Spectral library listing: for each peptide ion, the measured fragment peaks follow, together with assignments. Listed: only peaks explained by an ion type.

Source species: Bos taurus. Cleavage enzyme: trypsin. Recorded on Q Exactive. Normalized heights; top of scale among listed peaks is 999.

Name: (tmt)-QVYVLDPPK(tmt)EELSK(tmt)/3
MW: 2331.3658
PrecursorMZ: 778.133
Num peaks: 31
101.071 52 imm Q
136.076 73 imm Y
230.170 235 cleaved tag
235.144 26 VY-28 internal
263.139 28 VY internal
330.235 28 a(1)
358.229 90 b(1)
376.275 72 y(1)
429.301 17 a(2)
457.297 74 b(2)
463.306 31 y(2)
576.392 26 y(3)
596.370 27 y(6)^2
620.359 64 b(3)
644.898 120 y(7)^2
681.418 12 PPK(tmt)E internal
684.418 24 y(8)-18^2
693.424 999 y(8)^2
705.438 20 y(4)
719.431 47 b(4)
750.933 13 y(9)^2
751.440 18 y(9)^2 M+1
807.480 21 y(10)^2
810.456 20 PPK(tmt)EE internal
832.513 17 b(5)
834.475 23 y(5)
857.014 16 y(11)^2
857.518 20 y(11)^2 M+1
938.549 21 y(12)^2
947.540 264 b(6)
1385.844 28 y(8)
Confidence: 99%

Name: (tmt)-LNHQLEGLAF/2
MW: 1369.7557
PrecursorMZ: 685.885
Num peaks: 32
101.071 373 imm Q
102.055 46 imm E
110.071 483 imm H
120.081 400 imm F
143.118 52 GL-28 internal
166.086 212 y(1)
171.113 68 GL internal
187.071 99 EG internal
230.170 466 cleaved tag
237.123 148 y(2)
242.151 54 QL internal
243.134 44 LE internal
300.155 151 LEG internal
315.260 46 a(1)
343.255 123 b(1)
409.245 49 b(5)-18^2
409.743 71 b(5)-17^2
418.253 376 b(5)^2
457.297 278 b(2)
474.262 96 b(6)-17^2
482.775 444 b(6)^2
502.282 50 b(7)-18^2
502.773 222 b(7)-17^2
511.285 999 b(7)^2
566.361 141 a(3)
567.827 93 b(8)^2
594.356 610 b(3)
694.419 50 a(4)
722.415 264 b(4)
835.502 80 b(5)
964.547 47 b(6)
1021.563 88 b(7)
Confidence: 99%